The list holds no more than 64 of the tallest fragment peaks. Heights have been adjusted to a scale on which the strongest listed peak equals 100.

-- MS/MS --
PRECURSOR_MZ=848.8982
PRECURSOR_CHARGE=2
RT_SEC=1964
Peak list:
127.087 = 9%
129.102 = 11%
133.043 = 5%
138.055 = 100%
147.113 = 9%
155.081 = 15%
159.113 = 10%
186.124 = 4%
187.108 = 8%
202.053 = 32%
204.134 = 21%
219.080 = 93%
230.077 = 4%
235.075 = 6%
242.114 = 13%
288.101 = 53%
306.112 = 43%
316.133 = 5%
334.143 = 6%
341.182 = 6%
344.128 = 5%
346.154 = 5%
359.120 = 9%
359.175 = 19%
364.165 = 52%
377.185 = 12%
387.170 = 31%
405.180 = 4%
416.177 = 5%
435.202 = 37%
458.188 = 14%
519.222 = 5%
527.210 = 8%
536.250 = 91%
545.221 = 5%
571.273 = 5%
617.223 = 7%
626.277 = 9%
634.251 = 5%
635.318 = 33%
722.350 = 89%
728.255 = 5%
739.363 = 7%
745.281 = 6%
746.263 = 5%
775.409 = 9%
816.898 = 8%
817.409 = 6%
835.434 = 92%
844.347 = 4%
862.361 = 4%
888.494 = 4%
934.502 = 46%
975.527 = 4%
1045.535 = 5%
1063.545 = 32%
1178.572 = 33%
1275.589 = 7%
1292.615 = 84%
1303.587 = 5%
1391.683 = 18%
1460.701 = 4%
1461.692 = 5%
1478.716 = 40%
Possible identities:
* AM(+15.99)SVNDEVLSVTAC(+57.02)GK (secure)
Monoisotopic mass: 1695.7808 Da | Mass error: +0.6 ppm | Backbone bonds with an ion: 14 of 15 | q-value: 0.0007 | Taxon: Mus musculus | Neutral mass: 1695.782 Da | Cleavage: one end was not made by the enzyme | Order taken from the database: A1-M2
What each peak is: 147.11 y1, 204.13 y2, 364.17 y3, 435.20 y4, 536.25 y5, 635.32 y6, 722.35 y7, 835.43 y8, 934.50 y9, 1063.55 y10, 1178.57 y11, 1292.62 y12, 1391.68 y13, 1478.72 y14, 219.08 b2, 306.11 b3, 405.18 b4, 519.22 b5, 634.25 b6, 862.36 b8, 129.10 y1-18, 186.12 y2-18, 187.11 y2-17, 346.15 y3-18, 1045.54 y10-18, 1275.59 y12-17, 1460.70 y14-18, 1461.69 y14-17, 155.08 b2-64, 242.11 b3-64, 288.10 b3-18, 341.18 b4-64, 387.17 b4-18, 617.22 b6-17, 745.28 b7-18, 746.26 b7-17, 844.35 b8-18, 377.19 a4, 816.90 p-64^2, 230.08 internal ND, 235.08 internal M(+15.99)S, 316.13 internal M(+15.99)SV-18, 334.14 internal M(+15.99)SV, 359.12 internal NDE, 416.18 internal SVND, 458.19 internal VNDE, 133.04 imm. C(cam)

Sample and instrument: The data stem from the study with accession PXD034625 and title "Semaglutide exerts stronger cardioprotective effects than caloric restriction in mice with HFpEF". The sample was taken from Mus musculus. Sample details: material: blood plasma. Protease: trypsin. Fragmented by HCD.